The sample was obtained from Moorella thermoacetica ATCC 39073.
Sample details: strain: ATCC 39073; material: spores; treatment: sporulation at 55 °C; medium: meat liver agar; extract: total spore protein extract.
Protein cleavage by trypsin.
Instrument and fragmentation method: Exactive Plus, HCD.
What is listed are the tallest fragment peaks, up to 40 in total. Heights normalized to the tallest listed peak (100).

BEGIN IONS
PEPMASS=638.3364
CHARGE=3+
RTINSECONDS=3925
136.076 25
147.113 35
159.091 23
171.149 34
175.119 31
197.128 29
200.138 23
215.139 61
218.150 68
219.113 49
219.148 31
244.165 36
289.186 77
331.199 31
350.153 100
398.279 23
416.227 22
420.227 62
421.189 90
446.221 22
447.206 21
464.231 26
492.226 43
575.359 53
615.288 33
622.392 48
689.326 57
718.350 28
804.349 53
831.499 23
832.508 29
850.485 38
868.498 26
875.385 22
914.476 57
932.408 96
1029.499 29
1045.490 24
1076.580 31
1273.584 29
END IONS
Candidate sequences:
#1 ELGIKVPMLGADGWDSPK: strong, 90%
PTMs: none | Elemental formula: C86H137N21O26S | Explained intensity: 37% | Bonds covered: 10 of 17 | Observed mass: 1911.987 Da | Residues whose order the peaks leave open: E1-V6, P7-M8, G13-W14
Fragment ions:
mz,ion
147.113,y1+
244.165,y2+
331.199,y3+
446.221,y4+
689.326,y6+
804.349,y7+
875.385,y8+
932.408,y9+
1045.490,y10+
1273.584,y12+
868.498,b8+
622.392,b6-H2O+
850.485,b8-H2O+
215.139,a2+
159.091,imm. W